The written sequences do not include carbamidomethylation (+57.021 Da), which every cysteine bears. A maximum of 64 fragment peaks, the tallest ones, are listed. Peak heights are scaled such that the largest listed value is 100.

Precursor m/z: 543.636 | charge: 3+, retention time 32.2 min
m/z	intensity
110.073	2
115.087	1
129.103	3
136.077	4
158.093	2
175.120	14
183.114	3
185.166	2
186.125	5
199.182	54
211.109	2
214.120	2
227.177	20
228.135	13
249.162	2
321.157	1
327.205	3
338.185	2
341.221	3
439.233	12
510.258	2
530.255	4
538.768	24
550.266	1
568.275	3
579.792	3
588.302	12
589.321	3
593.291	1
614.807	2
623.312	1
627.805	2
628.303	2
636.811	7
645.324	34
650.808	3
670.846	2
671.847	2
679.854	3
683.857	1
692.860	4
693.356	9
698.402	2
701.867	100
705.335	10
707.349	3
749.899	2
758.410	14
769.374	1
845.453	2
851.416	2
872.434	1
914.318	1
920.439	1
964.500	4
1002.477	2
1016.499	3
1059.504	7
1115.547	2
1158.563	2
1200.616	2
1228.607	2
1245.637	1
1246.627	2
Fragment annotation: [(175.120, "y1+"), (338.185, "y2+"), (439.233, "y3+"), (568.275, "y4+"), (705.335, "y5+"), (510.258, "y8++"), (538.768, "y9++"), (588.302, "y10++"), (645.324, "y11++"), (701.867, "y12++"), (758.410, "y13++"), (227.177, "b2+"), (158.093, "y1-NH3+"), (321.157, "y2-NH3+"), (550.266, "y4-H2O+"), (1002.477, "y8-NH3+"), (1059.504, "y9-NH3+"), (530.255, "y9-NH3++"), (1158.563, "y10-NH3+"), (579.792, "y10-NH3++"), (636.811, "y11-NH3++"), (692.860, "y12-H2O++"), (693.356, "y12-NH3++"), (749.899, "y13-NH3++"), (199.182, "a2+"), (186.125, "int NV-CO"), (214.120, "int NV"), (228.135, "int IN"), (327.205, "int INV"), (341.221, "int IIN"), (110.073, "imm. H"), (136.077, "imm. Y")]
Proposed peptide: IIINVGGTRHETYR
Confidence: 99%
Next best: n/a
Modified residues: none | Chemical formula: C71H117N23O21 | Explained intensity: 85% | Bonds covered: 11 of 13 | Species: Homo sapiens | Residues the ladder does not order: G7-R9

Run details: The sample originates from Homo sapiens. The proteins underwent trypsin digestion. Note that fragmentation was by HCD.